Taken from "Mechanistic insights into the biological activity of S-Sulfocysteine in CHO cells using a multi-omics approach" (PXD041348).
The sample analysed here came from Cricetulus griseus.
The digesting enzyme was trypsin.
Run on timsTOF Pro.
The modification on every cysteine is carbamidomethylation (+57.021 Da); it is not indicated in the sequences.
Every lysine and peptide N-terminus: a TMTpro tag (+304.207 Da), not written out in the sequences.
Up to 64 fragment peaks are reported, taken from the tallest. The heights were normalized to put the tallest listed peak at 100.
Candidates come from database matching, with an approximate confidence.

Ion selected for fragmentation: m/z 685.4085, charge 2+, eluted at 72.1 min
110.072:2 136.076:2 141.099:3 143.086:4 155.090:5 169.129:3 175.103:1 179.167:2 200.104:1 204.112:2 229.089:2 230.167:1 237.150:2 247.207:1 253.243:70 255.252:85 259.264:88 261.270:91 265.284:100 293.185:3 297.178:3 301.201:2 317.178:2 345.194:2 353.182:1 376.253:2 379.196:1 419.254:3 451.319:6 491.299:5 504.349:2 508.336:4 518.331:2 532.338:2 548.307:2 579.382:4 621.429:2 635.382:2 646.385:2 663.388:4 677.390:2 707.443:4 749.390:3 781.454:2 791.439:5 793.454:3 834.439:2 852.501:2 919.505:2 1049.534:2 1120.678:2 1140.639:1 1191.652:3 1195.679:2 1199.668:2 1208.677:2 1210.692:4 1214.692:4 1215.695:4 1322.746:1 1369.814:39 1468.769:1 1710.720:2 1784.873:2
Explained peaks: b1 at 376.253; y1 at 451.319; y2 at 508.336; b3 at 518.331; y3 at 621.429; b5 at 749.390; y4 at 781.454; y5 at 852.501; b7 at 919.505; precursor at 1369.814
Proposed peptide: AAAACLGK
Confidence: high
Mods: only the fixed ones; Calculated mass: 1368.8045 Da; Precursor error: -1.5 ppm; Matched intensity: 11%; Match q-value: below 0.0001; Precursor neutral mass: 1368.802 Da